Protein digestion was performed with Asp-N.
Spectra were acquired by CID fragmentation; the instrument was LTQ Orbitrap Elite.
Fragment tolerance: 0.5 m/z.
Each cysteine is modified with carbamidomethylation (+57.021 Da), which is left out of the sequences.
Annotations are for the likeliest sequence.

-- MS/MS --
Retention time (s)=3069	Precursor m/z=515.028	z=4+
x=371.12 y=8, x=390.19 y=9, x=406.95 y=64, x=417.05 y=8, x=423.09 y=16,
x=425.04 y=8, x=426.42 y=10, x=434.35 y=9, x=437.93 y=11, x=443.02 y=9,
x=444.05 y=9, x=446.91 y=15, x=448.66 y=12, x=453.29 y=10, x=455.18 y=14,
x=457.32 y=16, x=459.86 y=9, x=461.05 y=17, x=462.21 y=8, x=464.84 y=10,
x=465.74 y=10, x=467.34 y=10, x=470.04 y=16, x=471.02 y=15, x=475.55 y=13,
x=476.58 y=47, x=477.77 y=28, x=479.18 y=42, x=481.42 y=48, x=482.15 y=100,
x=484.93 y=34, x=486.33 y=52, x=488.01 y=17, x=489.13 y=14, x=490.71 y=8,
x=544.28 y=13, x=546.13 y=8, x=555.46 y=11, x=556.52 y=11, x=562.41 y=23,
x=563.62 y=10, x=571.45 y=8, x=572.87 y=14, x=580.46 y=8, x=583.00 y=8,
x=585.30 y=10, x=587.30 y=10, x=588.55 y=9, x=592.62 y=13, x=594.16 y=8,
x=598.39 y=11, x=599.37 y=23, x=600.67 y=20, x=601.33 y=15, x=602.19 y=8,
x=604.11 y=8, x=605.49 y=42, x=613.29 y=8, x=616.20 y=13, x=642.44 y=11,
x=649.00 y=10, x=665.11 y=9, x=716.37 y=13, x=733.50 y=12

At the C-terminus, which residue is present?
That is asparagine (N).

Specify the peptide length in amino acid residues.
A total of 18 residues.

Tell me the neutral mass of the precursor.
From (m/z − 1.00728) × 4 we get 2056.083 Da.

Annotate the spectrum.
[(390.19, "y3"), (716.37, "y7"), (544.28, "y10++"), (665.11, "y12++"), (481.42, "y13+++"), (616.20, "b5")]

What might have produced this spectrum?
DEKNELKLNEKGGVLKEN
Est. probability: 0.99

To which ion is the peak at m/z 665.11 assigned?
mz=665.11; ion=y12++; description=the last 12 residues (KLNEKGGVLKEN), charge 2+

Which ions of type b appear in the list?
b5.